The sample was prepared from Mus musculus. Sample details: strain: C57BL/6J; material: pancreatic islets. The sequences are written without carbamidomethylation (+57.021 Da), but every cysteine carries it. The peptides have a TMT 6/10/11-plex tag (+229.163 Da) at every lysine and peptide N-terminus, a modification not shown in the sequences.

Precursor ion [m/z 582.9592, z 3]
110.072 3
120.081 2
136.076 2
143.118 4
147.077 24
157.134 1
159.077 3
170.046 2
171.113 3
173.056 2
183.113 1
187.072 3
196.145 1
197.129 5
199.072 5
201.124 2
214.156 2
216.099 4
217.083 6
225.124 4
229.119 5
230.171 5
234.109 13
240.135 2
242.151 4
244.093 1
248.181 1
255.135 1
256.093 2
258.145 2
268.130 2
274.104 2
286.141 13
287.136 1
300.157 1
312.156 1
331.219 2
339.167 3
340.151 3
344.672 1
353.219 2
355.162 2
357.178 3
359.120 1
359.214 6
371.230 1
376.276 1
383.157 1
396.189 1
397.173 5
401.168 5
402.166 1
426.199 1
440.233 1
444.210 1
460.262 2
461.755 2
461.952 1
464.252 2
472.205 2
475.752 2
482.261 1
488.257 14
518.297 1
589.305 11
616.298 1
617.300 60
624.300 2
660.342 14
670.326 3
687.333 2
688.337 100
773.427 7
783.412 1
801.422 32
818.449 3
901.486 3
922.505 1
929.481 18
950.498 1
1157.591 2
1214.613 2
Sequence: EQ[+0.9840]ERREQEQER
Probability correct: 80%
Alternatives: EQERREQEQ[+0.9840]ER (10%); EQERREQ[+0.9840]EQER (5%)
Matched peaks for the leading candidate: whole tag 230.17 | y2-NH3 287.14 | a1 331.22 | b1 359.21 | a2 460.26 | b2 488.26 | a3 589.31 | b3 617.30